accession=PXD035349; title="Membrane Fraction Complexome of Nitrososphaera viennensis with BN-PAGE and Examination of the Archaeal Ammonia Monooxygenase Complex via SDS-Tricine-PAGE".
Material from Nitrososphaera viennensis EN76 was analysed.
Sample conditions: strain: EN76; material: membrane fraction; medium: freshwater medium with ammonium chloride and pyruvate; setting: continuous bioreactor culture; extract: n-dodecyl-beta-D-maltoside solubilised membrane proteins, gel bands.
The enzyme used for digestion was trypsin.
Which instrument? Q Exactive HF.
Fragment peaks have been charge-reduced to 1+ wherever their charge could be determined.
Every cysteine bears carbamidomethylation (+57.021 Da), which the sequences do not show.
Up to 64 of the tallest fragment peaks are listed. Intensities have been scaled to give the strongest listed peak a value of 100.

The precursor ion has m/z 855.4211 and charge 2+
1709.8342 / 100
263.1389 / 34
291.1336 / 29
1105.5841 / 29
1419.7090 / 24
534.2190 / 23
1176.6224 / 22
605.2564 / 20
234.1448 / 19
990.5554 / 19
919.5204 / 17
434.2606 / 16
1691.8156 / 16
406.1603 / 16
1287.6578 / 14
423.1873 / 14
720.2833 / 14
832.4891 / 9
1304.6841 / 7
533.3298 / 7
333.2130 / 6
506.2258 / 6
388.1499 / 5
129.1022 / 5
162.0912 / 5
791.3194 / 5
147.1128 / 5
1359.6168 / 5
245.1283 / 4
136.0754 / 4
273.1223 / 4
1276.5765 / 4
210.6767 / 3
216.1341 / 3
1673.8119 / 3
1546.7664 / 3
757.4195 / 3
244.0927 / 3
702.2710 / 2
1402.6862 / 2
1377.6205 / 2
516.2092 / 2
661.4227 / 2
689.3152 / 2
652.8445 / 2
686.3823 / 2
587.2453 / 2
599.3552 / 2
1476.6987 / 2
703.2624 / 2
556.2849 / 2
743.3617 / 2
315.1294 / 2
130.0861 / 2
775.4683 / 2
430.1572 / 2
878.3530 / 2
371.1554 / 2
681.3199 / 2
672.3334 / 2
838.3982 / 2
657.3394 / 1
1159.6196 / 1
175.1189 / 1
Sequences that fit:
- (+26.02)-YTDQADASGNKVTVSK [0.35]
Observed mass: 1708.828 Da
Marked peaks: 129.1022 -> y1-H2O, 130.0861 -> y1-NH3, 136.0754 -> Y immonium, 147.1128 -> y1, 162.0912 -> a1, 216.1341 -> y2-H2O, 234.1448 -> y2, 244.0927 -> internal DQ, 263.1389 -> a2, 273.1223 -> b2-H2O, 291.1336 -> b2, 315.1294 -> internal DQA, 333.2130 -> y3, 388.1499 -> b3-H2O, 406.1603 -> b3, 430.1572 -> internal DQAD, 434.2606 -> y4, 506.2258 -> a4, 516.2092 -> b4-H2O, 533.3298 -> y5, 534.2190 -> b4, 587.2453 -> b5-H2O, 605.2564 -> b5, 652.8445 -> y13++, 661.4227 -> y6, 689.3152 -> b13++, 702.2710 -> b6-H2O, 703.2624 -> b6-NH3, 720.2833 -> b6, 775.4683 -> y7, 791.3194 -> b7, 832.4891 -> y8, 878.3530 -> b8, 919.5204 -> y9, 990.5554 -> y10, 1105.5841 -> y11, 1176.6224 -> y12, 1276.5765 -> b12, 1287.6578 -> y13-NH3, 1304.6841 -> y13, 1359.6168 -> b13-H2O, 1377.6205 -> b13, 1402.6862 -> y14-NH3, 1419.7090 -> y14, 1476.6987 -> b14, 1709.8342 -> p